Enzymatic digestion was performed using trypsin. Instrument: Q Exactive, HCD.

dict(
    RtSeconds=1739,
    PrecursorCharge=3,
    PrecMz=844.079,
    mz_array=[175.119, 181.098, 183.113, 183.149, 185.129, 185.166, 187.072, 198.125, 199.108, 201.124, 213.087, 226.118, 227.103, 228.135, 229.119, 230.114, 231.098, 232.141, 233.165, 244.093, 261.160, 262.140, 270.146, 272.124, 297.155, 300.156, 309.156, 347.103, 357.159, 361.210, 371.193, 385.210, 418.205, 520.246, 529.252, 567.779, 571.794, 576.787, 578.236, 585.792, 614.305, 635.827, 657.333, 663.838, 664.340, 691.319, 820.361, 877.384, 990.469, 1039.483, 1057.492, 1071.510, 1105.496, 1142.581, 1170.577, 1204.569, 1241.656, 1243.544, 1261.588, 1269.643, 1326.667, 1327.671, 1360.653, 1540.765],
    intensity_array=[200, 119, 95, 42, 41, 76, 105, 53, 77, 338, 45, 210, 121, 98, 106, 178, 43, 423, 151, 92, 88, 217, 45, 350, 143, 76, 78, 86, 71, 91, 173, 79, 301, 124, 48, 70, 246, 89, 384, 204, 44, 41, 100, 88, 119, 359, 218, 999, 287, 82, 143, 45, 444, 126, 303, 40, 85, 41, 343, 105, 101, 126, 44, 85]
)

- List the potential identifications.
  VGAGSERPESSLVGVDIGELC[Carbamidomethyl]GEGR (confidence 99%)

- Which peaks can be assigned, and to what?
  * 877.384 = y8
* 1105.496 = y10
* 232.141 = y2
* 578.236 = y5
* 691.319 = y6
* 272.124 = internal GVD
* 1261.588 = y12
* 201.124 = internal SL
* 1170.577 = b12
* 418.205 = y4
* 990.469 = y9
* 820.361 = y7
* 585.792 = b12^2
* 175.119 = y1
* 371.193 = internal VGVD
* 1057.492 = b11
* 1327.671 = b14 M+1
* 1142.581 = a12
* 520.246 = b11-18^2
* 227.103 = internal PE
* 664.340 = b14^2 M+1
* 181.098 = y3^2
* 229.119 = internal DI
* 1269.643 = b13
* 187.072 = internal GE
* 1326.667 = b14
* 657.333 = b7
* 228.135 = b3
* 183.113 = internal SL-18
* 244.093 = internal GEG
* 576.787 = b12-18^2
* 663.838 = b14^2
* 347.103 = internal C[Carbamidomethyl]GE
* 1241.656 = a13
* 1540.765 = b16
* 1039.483 = b11-18
* 385.210 = internal GVDI
* 199.108 = internal PE-28
* 300.156 = internal IGE
* 529.252 = b11^2
* 1071.510 = y20-17^2
* 1360.653 = y13
* 1204.569 = y11